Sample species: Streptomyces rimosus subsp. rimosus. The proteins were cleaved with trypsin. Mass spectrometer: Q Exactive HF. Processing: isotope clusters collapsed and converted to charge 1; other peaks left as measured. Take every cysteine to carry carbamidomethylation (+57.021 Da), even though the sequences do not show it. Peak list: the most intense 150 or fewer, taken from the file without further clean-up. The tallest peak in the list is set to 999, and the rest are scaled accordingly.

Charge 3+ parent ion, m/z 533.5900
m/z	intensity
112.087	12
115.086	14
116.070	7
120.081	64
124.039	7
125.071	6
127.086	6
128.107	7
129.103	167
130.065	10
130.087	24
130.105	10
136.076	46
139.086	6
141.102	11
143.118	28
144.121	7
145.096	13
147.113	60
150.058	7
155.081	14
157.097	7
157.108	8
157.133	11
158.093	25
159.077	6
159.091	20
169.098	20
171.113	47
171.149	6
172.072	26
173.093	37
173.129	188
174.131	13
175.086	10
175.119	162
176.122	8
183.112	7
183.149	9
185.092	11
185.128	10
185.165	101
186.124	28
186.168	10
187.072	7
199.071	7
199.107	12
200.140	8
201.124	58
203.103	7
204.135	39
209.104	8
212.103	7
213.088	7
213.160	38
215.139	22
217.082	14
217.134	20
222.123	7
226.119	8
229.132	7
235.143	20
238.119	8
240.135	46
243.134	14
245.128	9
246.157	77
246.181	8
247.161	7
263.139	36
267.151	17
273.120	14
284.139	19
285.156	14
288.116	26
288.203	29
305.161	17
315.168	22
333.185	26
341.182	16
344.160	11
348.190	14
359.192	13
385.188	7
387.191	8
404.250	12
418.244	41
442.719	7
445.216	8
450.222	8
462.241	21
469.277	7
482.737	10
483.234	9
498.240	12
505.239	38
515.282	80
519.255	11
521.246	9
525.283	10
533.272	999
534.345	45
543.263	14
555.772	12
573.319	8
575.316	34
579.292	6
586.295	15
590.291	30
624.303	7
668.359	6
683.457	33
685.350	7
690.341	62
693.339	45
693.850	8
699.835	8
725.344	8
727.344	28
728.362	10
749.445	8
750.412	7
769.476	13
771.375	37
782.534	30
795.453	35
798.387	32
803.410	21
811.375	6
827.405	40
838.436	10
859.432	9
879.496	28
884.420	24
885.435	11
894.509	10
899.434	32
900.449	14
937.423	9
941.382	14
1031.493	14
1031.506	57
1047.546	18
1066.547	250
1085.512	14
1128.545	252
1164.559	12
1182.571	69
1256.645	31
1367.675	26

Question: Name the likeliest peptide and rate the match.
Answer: TVTDPWTAHAASDAR
Chance of being right: 99%

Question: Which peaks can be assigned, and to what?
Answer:
112.087: immonium R-NH3
157.108: y1-H2O
158.093: y1-NH3
159.091: immonium W
173.129: a2
174.131: a2 isotope
175.119: y1
176.122: y1 isotope
183.112: b2-H2O
201.124: b2
229.132: y2-NH3
246.157: y2
247.161: y2 isotope
344.160: y3-NH3
385.188: internal PWT
450.222: y9(2+)
505.239: b9(2+)
519.255: y5
543.263: y10(2+)
590.291: y6
699.835: y13(2+)
727.344: y7
798.387: y8
899.434: y9
1085.512: y10
1164.559: y11-H2O
1182.571: y11

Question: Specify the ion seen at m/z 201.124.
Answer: Peak at m/z 201.124, assigned b2: the first 2 residues (TV), charge 1+.